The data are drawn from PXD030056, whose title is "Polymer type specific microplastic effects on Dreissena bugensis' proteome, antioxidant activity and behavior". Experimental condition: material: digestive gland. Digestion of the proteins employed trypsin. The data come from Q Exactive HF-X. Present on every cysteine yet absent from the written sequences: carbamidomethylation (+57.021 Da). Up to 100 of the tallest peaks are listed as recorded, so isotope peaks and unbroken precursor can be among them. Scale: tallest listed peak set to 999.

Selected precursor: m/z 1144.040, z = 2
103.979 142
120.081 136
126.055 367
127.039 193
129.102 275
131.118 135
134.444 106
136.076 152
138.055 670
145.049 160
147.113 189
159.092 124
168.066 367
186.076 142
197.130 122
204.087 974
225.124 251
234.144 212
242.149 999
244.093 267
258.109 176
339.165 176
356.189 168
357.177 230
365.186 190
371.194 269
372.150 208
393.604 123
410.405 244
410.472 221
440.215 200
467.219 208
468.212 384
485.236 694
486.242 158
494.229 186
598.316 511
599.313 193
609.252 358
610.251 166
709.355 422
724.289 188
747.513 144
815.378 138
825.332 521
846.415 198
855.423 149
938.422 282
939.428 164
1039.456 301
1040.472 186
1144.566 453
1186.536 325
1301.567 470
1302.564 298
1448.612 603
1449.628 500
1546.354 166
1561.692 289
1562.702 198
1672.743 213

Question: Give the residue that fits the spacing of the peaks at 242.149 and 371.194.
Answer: Difference 129.045, in line with glutamate (E) (residue mass 129.043).

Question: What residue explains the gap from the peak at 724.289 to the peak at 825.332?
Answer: Observed difference: 101.043. Matching residue: threonine (T). Residue mass: 101.048.

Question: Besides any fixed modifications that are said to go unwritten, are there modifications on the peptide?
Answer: No, nothing to report.

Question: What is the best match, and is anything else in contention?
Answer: IQENIQIFDFTLTDDEMSK - 99%

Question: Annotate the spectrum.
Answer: {"147.11": "y1", "234.14": "y2", "365.19": "y3", "494.23": "y4", "609.25": "y5", "724.29": "y6", "825.33": "y7", "938.42": "y8", "1039.46": "y9", "1186.54": "y10", "1301.57": "y11", "1448.61": "y12", "1561.69": "y13", "242.15": "b2", "371.19": "b3", "485.24": "b4", "598.32": "b5", "129.10": "y1-H2O", "1672.74": "y14-NH3", "225.12": "b2-NH3", "467.22": "b4-H2O", "468.21": "b4-NH3", "709.36": "b6-NH3", "244.09": "EN internal", "258.11": "QE internal", "339.17": "ENI-H2O internal", "357.18": "ENI internal", "372.15": "QEN internal", "120.08": "immonium F", "486.24": "b4 M+1", "610.25": "y5 M+1", "939.43": "y8 M+1", "1302.56": "y11 M+1", "1449.63": "y12 M+1", "1562.70": "y13 M+1"}

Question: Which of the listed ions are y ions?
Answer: y1, y2, y3, y4, y5, y6, y7, y8, y9, y10, y11, y12 and y13.

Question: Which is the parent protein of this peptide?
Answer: NADP-dependent oxidoreductase domain-containing protein (DPMN_100331, A0A9D4LHC5, Dreissena polymorpha), residues 281 to 299.

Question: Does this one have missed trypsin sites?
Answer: None present.

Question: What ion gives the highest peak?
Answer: m/z 242.149 is identified as b2, representing the first 2 residues (IQ), charge 1+.